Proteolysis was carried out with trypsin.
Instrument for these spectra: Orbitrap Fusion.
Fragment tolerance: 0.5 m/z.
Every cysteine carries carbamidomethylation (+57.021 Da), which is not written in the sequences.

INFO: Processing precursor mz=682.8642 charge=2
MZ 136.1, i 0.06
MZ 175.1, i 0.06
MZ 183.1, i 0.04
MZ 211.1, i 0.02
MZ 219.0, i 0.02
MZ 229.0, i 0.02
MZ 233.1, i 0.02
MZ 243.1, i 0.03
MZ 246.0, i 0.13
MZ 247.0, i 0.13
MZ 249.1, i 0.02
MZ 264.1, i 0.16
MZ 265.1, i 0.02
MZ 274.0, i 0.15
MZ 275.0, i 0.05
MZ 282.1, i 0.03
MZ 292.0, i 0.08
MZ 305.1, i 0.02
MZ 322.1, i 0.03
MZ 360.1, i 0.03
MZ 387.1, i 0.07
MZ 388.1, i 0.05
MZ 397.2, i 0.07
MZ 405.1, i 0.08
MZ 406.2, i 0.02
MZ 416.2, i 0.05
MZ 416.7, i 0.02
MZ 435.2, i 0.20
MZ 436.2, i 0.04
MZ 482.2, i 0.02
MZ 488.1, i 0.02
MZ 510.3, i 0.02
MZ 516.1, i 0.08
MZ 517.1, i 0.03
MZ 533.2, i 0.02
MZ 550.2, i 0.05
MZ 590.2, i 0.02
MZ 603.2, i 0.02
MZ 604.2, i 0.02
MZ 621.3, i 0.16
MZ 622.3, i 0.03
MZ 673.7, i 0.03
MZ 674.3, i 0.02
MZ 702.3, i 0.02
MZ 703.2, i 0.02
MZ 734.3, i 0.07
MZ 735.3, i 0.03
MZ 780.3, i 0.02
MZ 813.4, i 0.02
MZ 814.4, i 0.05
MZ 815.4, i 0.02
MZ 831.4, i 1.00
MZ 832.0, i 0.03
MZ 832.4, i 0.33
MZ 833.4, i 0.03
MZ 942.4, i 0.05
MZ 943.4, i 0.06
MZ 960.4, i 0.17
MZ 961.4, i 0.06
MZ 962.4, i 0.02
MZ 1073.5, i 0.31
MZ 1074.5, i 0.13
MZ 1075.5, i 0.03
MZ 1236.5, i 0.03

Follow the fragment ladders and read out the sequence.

Precursor m/z 682.8642 at 2+ works out to 1363.714 Da neutral mass.

y series, reading in from the C-terminus, initial value water plus a proton (19.018):
y1 175.1: +156.1 = R
y2 322.1: +147.0 = F
y3 435.2: +113.1 = L/I
y4 550.2: +115.0 = D
y5 621.3: +71.1 = A
y6 734.3: +113.0 = L/I
y7 831.4: +97.1 = P
y8 960.4: +129.0 = E
y9 1073.5: +113.1 = L/I
y10 1236.5: +163.0 = Y
How far from the last y ion to MH+? 128.2 = K/Q

b series, N-terminal residue first, counted from a proton (1.007):
b2 292.0: +291.0 = a gap (could be C(+57.02) + M, or K/Q + Y, in either order)
b3 405.1: +113.1 = L/I
b? 815.4: +410.3 = a gap (residues unknown)

So the match is QYLEPIADIFR, and its mass works out to 1363.714 Da. Telling L from I or K from Q takes more than these masses.

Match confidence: 99%
Peak assignments: 831.4 is y7+, 1073.5 is y9+, 435.2 is y3+, 960.4 is y8+, 264.1 is a2+, 621.3 is y5+, 274.0 is b2-H2O+, 1074.5 is y9+ isotope, 292.0 is b2+, 405.1 is b3+, 516.1 is b4-H2O+, 387.1 is b3-H2O+, 734.3 is y6+, 961.4 is y8+ isotope, 136.1 is imm(Y), 175.1 is y1+, 943.4 is y8-NH3+, 416.2 is y7++, 550.2 is y4+, 942.4 is y8-H2O+, 814.4 is y7-NH3+, 436.2 is y3+ isotope, 673.7 is prec-H2O++, 322.1 is y2+, 622.3 is y5+ isotope, 1236.5 is y10+, 735.3 is y6+ isotope, 813.4 is y7-H2O+, 533.2 is y4-NH3+, 305.1 is y2-NH3+, 815.4 is b7+, 406.2 is b3+ isotope